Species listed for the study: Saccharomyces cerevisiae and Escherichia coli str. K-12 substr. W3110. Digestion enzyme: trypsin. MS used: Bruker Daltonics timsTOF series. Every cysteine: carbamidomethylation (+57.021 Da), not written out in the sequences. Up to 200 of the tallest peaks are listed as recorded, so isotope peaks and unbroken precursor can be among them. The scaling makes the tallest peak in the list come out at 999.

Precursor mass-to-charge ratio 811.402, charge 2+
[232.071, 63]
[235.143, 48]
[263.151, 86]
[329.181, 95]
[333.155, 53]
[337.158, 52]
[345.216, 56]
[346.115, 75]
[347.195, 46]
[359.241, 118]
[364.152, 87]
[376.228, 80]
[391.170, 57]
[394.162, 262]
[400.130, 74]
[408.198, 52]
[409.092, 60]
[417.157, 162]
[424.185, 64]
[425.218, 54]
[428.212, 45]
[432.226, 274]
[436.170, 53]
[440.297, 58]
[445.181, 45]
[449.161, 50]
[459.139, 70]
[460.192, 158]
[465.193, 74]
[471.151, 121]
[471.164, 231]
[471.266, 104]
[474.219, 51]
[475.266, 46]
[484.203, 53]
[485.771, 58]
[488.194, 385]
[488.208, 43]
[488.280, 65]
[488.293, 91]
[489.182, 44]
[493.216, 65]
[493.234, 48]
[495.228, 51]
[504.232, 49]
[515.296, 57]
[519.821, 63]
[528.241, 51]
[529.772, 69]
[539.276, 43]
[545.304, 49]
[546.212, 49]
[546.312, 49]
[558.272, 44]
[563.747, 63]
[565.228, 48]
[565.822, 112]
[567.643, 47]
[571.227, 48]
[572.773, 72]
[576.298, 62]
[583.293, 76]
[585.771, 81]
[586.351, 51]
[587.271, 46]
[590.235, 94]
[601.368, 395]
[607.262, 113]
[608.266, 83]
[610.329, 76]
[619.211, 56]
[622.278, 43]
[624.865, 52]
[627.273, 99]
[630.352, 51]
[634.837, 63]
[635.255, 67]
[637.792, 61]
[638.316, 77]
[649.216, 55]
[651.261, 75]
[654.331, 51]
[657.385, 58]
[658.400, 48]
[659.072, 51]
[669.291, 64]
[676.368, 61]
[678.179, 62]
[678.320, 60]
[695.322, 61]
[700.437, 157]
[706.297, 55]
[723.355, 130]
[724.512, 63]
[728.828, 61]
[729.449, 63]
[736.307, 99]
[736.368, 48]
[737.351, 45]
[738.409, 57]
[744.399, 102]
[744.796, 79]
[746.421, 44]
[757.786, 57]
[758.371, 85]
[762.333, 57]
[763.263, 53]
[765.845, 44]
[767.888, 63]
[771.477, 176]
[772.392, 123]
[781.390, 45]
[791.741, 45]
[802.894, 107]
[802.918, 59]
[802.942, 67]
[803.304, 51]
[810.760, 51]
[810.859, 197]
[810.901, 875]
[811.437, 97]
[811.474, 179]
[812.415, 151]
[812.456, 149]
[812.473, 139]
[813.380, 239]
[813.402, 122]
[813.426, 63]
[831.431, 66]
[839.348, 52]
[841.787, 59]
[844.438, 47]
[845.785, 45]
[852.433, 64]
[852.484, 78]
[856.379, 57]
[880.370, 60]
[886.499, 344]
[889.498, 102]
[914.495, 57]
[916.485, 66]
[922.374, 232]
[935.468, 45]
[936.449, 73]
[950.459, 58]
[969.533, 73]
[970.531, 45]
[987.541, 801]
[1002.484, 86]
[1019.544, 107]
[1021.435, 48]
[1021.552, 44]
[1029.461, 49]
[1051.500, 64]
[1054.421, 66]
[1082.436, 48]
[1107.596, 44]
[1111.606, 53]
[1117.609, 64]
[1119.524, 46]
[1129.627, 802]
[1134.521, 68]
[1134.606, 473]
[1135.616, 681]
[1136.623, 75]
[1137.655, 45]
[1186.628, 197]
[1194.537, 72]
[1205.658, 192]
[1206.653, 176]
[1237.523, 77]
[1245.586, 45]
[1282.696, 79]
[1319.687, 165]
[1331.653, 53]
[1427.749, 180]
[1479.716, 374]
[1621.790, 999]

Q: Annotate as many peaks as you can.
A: 333.16 int(NAF); 346.12 int(ACN); 359.24 y3; 364.15 int(FTD); 400.13 b4-NH3; 417.16 b4; 471.16 b5-NH3; 485.77 y9-NH3++; 488.19 b5; 488.28 y4; 601.37 y5; 607.26 a6; 608.27 a6 isotope; 635.26 b6; 700.44 y6; 736.31 b7; 771.48 y7; 802.89 parent-NH3++; 886.50 y8; 922.37 b9; 969.53 y9-H2O; 970.53 y9-H2O isotope; 987.54 y9; 1021.44 b10; 1117.61 y10-NH3; 1134.52 b11; 1134.61 y10; 1205.66 y11; 1206.65 y11 isotope; 1319.69 y12; 1479.72 y13; 1621.79 parent

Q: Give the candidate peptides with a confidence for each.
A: AACNAFTDAVLEIAR - 0.99

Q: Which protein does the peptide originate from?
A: Bacterial microcompartment shell protein EutL (eutL, P76541, Escherichia coli), residues 199 to 213.

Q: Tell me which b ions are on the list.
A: b4, b5, b6, b7, b9, b10 and b11.

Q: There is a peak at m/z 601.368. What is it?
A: The signal at m/z 601.368 corresponds to y5, namely the last 5 residues (LEIAR), charge 1+.

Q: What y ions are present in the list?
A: y3, y4, y5, y6, y7, y8, y9, y10, y11, y12 and y13.